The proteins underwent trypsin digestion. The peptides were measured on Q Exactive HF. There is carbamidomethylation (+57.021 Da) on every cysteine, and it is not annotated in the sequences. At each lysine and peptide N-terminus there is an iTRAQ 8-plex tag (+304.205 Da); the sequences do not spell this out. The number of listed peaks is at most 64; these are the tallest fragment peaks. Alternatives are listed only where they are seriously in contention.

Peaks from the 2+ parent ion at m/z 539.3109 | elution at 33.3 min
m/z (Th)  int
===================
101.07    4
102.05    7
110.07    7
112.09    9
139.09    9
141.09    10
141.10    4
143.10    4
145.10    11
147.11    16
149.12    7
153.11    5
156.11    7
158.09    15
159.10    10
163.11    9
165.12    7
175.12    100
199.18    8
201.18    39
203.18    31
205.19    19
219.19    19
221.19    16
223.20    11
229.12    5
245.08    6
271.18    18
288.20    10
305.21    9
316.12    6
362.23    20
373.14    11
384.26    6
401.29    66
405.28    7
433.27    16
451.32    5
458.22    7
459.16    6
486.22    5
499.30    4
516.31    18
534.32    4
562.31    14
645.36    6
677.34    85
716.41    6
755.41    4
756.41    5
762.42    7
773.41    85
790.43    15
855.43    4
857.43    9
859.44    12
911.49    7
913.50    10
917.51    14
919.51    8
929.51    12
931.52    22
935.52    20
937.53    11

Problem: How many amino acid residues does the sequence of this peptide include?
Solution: Length: 7 residues.

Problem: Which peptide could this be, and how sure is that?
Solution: GAEDLLR (confident, 99%)

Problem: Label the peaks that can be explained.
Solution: 175.12 y1, 288.20 y2, 401.29 y3, 516.31 y4, 645.36 y5, 716.41 y6, 362.23 b1, 433.27 b2, 562.31 b3, 677.34 b4, 790.43 b5, 158.09 y1-NH3, 271.18 y2-NH3, 384.26 y3-NH3, 499.30 y4-NH3, 405.28 a2, 534.32 a3, 245.08 int. ED, 102.05 E immonium, 112.09 R-NH3 immonium

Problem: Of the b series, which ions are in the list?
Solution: b1, b2, b3, b4 and b5.

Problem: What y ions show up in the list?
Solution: y1, y2, y3, y4, y5 and y6.